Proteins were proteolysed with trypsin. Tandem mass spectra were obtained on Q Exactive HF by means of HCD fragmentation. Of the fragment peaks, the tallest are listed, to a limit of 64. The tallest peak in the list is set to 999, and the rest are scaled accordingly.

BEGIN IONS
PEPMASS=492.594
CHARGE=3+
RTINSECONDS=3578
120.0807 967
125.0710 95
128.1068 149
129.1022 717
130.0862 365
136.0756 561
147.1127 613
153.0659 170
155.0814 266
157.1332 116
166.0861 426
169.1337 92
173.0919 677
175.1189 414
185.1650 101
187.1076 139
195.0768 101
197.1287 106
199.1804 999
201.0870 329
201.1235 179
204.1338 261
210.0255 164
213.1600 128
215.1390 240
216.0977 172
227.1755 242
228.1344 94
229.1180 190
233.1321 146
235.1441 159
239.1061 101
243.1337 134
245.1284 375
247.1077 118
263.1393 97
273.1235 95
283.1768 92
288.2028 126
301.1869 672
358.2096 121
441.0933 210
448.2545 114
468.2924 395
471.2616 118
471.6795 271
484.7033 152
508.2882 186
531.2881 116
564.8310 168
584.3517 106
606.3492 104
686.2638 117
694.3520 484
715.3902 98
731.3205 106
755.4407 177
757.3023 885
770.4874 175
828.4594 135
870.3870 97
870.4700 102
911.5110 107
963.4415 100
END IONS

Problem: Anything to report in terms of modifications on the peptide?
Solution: Yes. To be listed: oxidation on M3.

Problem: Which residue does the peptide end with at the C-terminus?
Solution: It is lysine (K).

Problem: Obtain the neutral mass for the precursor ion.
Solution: Take the m/z, subtract 1.00728, multiply what remains by 3, and you get 1474.760 Da.

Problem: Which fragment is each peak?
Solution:
120.08: imm(F)
129.10: y1-18
130.09: y1-17
147.11: y1
173.09: a2
187.11: y2-17
201.09: b2
204.13: y2
283.18: y3-18
301.19: y3
358.21: int. PIF
448.25: y4
471.26: precursor-64^3+
508.29: y9^2+
564.83: y10^2+
694.35: y12-17^2+
911.51: y8-17

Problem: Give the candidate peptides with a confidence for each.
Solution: AEM(ox)LSNRPIFPGK (high, 99%)

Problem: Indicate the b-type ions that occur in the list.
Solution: b2.

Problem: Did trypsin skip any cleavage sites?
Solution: No missed sites.